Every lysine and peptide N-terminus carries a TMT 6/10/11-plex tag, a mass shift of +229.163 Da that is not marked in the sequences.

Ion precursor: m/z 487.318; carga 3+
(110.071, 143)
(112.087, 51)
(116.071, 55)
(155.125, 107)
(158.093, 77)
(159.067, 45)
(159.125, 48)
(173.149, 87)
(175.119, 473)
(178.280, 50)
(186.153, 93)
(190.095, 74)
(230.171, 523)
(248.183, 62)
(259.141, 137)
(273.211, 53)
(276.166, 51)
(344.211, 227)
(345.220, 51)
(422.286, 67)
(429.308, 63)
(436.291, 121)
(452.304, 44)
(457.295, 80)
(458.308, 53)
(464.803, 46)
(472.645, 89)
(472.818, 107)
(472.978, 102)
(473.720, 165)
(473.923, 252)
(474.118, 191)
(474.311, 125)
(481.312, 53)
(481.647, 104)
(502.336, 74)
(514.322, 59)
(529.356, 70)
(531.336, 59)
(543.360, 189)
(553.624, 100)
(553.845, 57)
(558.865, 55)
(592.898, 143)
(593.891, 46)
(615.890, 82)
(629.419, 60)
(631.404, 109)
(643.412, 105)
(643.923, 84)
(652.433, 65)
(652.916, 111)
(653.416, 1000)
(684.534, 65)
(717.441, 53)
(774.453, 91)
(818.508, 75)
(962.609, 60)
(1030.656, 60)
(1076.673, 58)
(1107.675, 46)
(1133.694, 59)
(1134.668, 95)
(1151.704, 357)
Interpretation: NIGKTLVTR, probability 99%
PTMs: only the fixed ones
Calculated monoisotopic mass: 1458.9288 Da
Bond coverage: 7 of 8
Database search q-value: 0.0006
Order not shown by the fragments: T5-L6
Identified fragments:
(110.071, 143) [n/a]
(112.087, 51) [R-NH3 immonium]
(116.071, 55) [n/a]
(155.125, 107) [n/a]
(158.093, 77) [y1-NH3]
(159.067, 45) [n/a]
(159.125, 48) [n/a]
(173.149, 87) [n/a]
(175.119, 473) [y1]
(178.280, 50) [n/a]
(186.153, 93) [n/a]
(190.095, 74) [n/a]
(230.171, 523) [tag ion]
(248.183, 62) [n/a]
(259.141, 137) [y2-NH3]
(273.211, 53) [n/a]
(276.166, 51) [y2]
(344.211, 227) [b1]
(345.220, 51) [n/a]
(422.286, 67) [n/a]
(429.308, 63) [a2]
(436.291, 121) [b4 2+]
(452.304, 44) [n/a]
(457.295, 80) [b2]
(458.308, 53) [n/a]
(464.803, 46) [y6-H2O 2+]
(472.645, 89) [n/a]
(472.818, 107) [n/a]
(472.978, 102) [n/a]
(473.720, 165) [n/a]
(473.923, 252) [n/a]
(474.118, 191) [n/a]
(474.311, 125) [n/a]
(481.312, 53) [p-H2O 3+]
(481.647, 104) [p-NH3 3+]
(502.336, 74) [y7 2+]
(514.322, 59) [b3]
(529.356, 70) [n/a]
(531.336, 59) [n/a]
(543.360, 189) [b6 2+]
(553.624, 100) [n/a]
(553.845, 57) [n/a]
(558.865, 55) [y8 2+]
(592.898, 143) [b7 2+]
(593.891, 46) [n/a]
(615.890, 82) [n/a]
(629.419, 60) [internal IGKT]
(631.404, 109) [n/a]
(643.412, 105) [b8 2+]
(643.923, 84) [n/a]
(652.433, 65) [n/a]
(652.916, 111) [n/a]
(653.416, 1000) [n/a]
(684.534, 65) [n/a]
(717.441, 53) [n/a]
(774.453, 91) [n/a]
(818.508, 75) [n/a]
(962.609, 60) [n/a]
(1030.656, 60) [n/a]
(1076.673, 58) [n/a]
(1107.675, 46) [n/a]
(1133.694, 59) [n/a]
(1134.668, 95) [n/a]
(1151.704, 357) [n/a]

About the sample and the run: Species in the dataset: Homo sapiens and Rattus norvegicus. Digest: Arg-C. The spectra come from Orbitrap Fusion Lumos, and fragmentation was by HCD.